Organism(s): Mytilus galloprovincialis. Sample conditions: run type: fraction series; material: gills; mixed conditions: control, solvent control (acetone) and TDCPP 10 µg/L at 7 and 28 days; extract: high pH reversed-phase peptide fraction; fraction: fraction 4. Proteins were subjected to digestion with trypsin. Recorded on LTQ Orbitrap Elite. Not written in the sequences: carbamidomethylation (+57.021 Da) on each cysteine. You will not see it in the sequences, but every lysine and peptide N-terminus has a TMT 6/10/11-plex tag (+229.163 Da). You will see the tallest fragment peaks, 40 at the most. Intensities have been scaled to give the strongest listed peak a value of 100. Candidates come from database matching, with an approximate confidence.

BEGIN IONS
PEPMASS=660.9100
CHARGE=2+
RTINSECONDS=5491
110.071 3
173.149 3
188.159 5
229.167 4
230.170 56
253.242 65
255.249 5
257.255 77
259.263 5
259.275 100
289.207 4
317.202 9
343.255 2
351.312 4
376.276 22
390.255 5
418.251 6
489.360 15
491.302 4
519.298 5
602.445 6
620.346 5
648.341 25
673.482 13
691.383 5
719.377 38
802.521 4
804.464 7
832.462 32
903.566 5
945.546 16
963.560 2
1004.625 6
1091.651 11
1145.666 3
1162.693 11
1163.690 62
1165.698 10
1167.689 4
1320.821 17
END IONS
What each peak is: y(1) (376.276) | y(2) (489.360) | y(3) (602.445) | y(4) (673.482) | y(5) (802.521) | y(6) (903.566) | y(7) (1004.625) | b(1) (317.202) | b(2) (418.251) | b(3) (519.298) | b(4) (648.341) | b(5) (719.377) | b(6) (832.462) | b(7) (945.546) | a(1) (289.207) | a(2) (390.255) | a(3) (491.302) | a(4) (620.346) | a(5) (691.383) | a(6) (804.464) | prec (1320.821) | intact tag (230.170)
Peptide call: STTEALIK
Confidence: very high
Alternative assignments: none in contention
Mods: only the fixed ones | Monoisotopic mass: 1319.8066 Da | Mass error: -0.9 ppm | Matched intensity: 45% | Bond coverage: 7 of 7 | Precursor neutral mass: 1319.805 Da